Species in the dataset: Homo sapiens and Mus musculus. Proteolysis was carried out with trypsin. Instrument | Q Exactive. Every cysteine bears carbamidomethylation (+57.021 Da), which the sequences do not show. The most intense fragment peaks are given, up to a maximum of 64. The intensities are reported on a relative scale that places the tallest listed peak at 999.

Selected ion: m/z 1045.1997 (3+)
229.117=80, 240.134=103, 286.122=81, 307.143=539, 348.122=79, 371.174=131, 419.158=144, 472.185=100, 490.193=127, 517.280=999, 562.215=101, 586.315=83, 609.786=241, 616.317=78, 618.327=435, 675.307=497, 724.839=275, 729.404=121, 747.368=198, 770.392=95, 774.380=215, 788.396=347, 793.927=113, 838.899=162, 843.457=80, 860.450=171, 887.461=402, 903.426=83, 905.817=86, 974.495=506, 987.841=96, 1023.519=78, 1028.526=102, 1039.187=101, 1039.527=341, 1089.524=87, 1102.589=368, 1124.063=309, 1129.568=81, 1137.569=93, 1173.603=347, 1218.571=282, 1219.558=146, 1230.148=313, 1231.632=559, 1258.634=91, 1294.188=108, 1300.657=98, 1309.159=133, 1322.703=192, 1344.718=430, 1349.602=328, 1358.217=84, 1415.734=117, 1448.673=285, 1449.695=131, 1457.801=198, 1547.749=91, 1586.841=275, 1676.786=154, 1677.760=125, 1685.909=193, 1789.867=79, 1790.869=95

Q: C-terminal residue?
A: Lysine (K)

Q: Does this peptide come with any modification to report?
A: Modifications to report: none.

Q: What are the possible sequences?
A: ATMDAGKLVSDEMVVELIEKNLETPLCK
Estimated confidence: near certain
Lower-ranked matches: none

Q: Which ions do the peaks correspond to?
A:
* 307.143 = y2
* 517.280 = y4
* 618.327 = y5
* 747.368 = y6
* 860.450 = y7
* 1102.589 = y9
* 1231.632 = y10
* 616.317 = y10++
* 1344.718 = y11
* 1457.801 = y12
* 729.404 = y12++
* 1586.841 = y13
* 793.927 = y13++
* 1685.909 = y14
* 843.457 = y14++
* 1124.063 = y19++
* 1173.603 = y20++
* 1230.148 = y21++
* 1294.188 = y22++
* 1322.703 = y23++
* 1358.217 = y24++
* 1415.734 = y25++
* 987.841 = y26+++
* 419.158 = b4
* 490.193 = b5
* 675.307 = b7
* 788.396 = b8
* 887.461 = b9
* 974.495 = b10
* 1089.524 = b11
* 1218.571 = b12
* 609.786 = b12++
* 1349.602 = b13
* 1448.673 = b14
* 724.839 = b14++
* 1547.749 = b15
* 774.380 = b15++
* 1676.786 = b16
* 838.899 = b16++
* 1789.867 = b17
* 1137.569 = b21++
* 1258.634 = b23++
* 1309.159 = b24++
* 286.122 = b3-H2O
* 472.185 = b5-H2O
* 770.392 = b8-H2O
* 1039.187 = precursor-H2O+++
* 1039.527 = precursor-NH3+++
* 229.117 = VE internal
* 348.122 = TMD internal
* 371.174 = PLC internal
* 1790.869 = b17 iso1